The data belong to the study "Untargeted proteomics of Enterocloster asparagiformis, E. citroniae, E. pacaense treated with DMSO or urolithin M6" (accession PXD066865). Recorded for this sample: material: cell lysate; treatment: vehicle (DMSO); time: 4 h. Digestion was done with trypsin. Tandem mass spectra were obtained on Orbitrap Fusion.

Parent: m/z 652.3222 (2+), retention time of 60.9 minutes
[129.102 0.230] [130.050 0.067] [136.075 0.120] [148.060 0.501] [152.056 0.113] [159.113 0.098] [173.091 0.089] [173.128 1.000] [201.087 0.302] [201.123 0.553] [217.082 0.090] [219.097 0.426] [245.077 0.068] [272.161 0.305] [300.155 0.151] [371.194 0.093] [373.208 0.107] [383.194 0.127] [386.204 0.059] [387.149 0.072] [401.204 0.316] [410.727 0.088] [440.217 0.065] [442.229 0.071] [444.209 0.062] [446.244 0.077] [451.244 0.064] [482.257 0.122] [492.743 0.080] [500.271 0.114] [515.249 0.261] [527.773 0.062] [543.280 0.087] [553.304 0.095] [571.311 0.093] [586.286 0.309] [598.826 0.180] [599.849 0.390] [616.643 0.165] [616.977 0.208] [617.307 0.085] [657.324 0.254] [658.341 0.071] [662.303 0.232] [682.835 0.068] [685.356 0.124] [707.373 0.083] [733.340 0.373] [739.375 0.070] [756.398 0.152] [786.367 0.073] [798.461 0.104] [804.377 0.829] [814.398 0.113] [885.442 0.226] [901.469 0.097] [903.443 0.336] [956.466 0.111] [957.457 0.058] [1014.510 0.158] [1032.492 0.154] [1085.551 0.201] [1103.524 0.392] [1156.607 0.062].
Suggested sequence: SIAEVAAKDEAAE (99%)
PTMs: none
Formula: C54H90N14O23
Theoretical neutral mass: 1302.6303 Da
Explained intensity: 66%
Bond coverage: 9 of 12
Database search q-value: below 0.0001
Protein match: SPFH domain-containing protein (WMQ36_21285, A0ABV1DCP3)
Neutral mass: 1302.630 Da
Order taken from the database: S1-I2, K8-E10
What each peak is: y1-H2O (130.050), y1 (148.060), a2 (173.128), y2-H2O (201.087), b2 (201.123), internal DE-CO (217.082), y2 (219.097), internal DE (245.077), b3 (272.161), internal AEV (300.155), internal AEVA (371.194), a4 (373.208), b4-H2O (383.194), internal AAKD (386.204), internal DEAA (387.149), b4 (401.204), internal AKDE (444.209), b5-H2O (482.257), b5 (500.271), b11++ (543.280), b6-H2O (553.304), b6 (571.311), y6 (662.303), y7 (733.340), y8-H2O (786.367), y8 (804.377), y9-H2O (885.442), y9 (903.443), b10 (1014.510), y10 (1032.492), b11 (1085.551), y11 (1103.524), b12 (1156.607)